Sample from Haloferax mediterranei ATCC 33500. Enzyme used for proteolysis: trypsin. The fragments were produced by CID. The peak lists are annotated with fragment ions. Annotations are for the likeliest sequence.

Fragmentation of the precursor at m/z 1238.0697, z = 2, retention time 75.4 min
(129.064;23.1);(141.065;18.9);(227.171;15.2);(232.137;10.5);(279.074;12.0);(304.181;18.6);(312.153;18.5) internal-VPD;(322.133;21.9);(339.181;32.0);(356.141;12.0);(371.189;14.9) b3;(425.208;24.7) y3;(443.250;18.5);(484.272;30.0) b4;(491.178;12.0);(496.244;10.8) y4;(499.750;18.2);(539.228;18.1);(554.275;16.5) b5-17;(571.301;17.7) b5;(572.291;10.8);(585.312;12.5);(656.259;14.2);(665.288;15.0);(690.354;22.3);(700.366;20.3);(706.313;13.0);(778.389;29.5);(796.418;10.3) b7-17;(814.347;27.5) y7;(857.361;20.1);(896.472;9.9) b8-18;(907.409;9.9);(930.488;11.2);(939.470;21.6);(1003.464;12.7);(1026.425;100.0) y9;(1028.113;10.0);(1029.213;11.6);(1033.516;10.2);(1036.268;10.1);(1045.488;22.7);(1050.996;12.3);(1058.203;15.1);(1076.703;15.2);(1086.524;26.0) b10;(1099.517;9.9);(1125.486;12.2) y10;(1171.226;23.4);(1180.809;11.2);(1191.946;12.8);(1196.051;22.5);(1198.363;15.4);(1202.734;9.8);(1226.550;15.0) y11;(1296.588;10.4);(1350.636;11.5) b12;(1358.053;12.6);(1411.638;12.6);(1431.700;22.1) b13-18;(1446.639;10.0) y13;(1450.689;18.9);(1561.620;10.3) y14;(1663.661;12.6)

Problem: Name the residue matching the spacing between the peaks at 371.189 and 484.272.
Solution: The gap is 113.083, which matches leucine or isoleucine (L/I), residue mass 113.084.

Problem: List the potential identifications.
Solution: LEQLSELTDGYTVPDSAC[+57.0215]ASYR 99%